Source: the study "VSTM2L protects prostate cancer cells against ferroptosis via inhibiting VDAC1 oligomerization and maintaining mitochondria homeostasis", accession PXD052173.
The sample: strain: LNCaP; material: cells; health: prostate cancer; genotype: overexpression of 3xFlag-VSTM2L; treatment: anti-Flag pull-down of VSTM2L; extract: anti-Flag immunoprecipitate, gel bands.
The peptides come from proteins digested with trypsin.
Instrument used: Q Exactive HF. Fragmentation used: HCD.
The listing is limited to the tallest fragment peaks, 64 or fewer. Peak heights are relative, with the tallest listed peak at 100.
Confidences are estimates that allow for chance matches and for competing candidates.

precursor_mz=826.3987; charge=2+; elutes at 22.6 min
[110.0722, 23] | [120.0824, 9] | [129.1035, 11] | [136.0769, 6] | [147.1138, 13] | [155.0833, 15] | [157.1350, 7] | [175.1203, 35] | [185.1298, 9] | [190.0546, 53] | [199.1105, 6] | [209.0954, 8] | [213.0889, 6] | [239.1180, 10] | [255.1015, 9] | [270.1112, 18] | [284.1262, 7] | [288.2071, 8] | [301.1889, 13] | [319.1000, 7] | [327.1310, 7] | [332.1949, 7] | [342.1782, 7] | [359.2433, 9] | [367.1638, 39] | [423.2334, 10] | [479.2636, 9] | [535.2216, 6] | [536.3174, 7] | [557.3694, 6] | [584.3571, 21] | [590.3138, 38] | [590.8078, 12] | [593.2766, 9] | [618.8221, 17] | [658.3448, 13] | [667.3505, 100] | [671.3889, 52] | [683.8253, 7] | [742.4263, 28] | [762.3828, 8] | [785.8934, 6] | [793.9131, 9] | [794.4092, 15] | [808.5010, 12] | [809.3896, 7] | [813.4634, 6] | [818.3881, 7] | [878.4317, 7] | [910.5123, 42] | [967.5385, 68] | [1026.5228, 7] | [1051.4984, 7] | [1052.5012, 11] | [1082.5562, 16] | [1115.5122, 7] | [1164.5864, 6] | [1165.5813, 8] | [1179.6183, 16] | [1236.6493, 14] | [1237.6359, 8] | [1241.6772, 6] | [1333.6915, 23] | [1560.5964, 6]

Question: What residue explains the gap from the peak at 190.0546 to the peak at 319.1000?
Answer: It works out to 129.0454, which fits glutamate (E) (residue mass 129.0426).

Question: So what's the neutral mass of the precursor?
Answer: 1650.783 Da, the result of (m/z minus 1.00728) times 2.

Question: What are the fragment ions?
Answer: 667.3505 (y15^2), 967.5385 (y11), 190.0546 (b1), 671.3889 (y7), 910.5123 (y10), 367.1638 (int(PGPD)), 590.3138 (y13^2), 175.1203 (y1), 742.4263 (y8), 1333.6915 (y15), 584.3571 (y6), 270.1112 (int(GPD)), 618.8221 (y14^2), 1179.6183 (y13), 1082.5562 (y12), 155.0833 (int(PG)), 1236.6493 (y14), 658.3448 (y15-H2O^2), 359.2433 (y3), 185.1298 (int(AI)), 255.1015 (b2-CH4SO), 288.2071 (y2), 327.1310 (int(GPDG)), 157.1350 (int(AI-CO)), 319.1000 (b2), 284.1262 (int(EPG)), 813.4634 (y9), 213.0889 (int(PD))

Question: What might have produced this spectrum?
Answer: [+42.0106]-M[+15.9949]EPGPDGPAASGPAAIR
Conf.: probable

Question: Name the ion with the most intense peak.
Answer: Peak m/z 667.3505 -> y15^2: the last 15 residues (PGPDGPAASGPAAIR), charge 2+.

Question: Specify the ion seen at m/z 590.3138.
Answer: The ion y13^2 accounts for m/z 590.3138: the last 13 residues (PDGPAASGPAAIR), charge 2+.